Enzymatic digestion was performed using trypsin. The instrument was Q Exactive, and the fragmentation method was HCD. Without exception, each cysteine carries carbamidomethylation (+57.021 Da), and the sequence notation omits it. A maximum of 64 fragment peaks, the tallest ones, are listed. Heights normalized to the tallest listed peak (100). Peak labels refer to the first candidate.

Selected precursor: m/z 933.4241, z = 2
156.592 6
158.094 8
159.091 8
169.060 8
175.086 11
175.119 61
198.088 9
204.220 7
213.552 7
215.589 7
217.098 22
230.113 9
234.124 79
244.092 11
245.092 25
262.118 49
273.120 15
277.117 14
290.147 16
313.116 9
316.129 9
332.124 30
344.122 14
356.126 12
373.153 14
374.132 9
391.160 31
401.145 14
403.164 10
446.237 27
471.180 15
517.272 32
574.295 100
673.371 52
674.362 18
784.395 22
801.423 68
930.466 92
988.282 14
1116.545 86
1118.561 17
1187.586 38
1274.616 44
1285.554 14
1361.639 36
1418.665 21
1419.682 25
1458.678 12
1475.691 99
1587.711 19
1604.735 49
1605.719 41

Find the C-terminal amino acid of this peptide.
Arginine, written R.

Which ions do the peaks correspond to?
y1 +R 175.119, y2 +D 290.147, y4 +GV 446.237, y5 +A 517.272, y6 +G 574.295, y7 +V 673.371, y8 +Q 801.423, y9 +E 930.466, y10 +W 1116.545, y11 +A 1187.586, y12 +S 1274.616, y13 +S 1361.639, y14 +G 1418.665, y15 +G 1475.691, y16 +E 1604.735, b2 +NF 262.118, b3 +E 391.160, y1-NH3 158.094, y2-NH3 273.120, y8-NH3 784.395, y15-NH3 1458.678, y16-NH3 1587.711, b2-NH3 245.092, b3-H2O 373.153, b3-NH3 374.132, a2 234.124, internal EGG 244.092, internal FE 277.117, internal WE 316.129, immonium W 159.091

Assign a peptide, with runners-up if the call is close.
NFEGGSSAWEQVGAGVDR
Confidence: 0.99
Other contenders: none in contention

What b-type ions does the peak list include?
b2 and b3.

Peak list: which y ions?
y1, y2, y4, y5, y6, y7, y8, y9, y10, y11, y12, y13, y14, y15 and y16.

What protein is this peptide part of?
NADH dehydrogenase [ubiquinone] iron-sulfur protein 3, mitochondrial (MMYC01_200079, A0A150AST8), residues 252 to 269.

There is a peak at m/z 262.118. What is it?
Ion b2 is the peak at m/z 262.118: the first 2 residues (NF), charge 1+.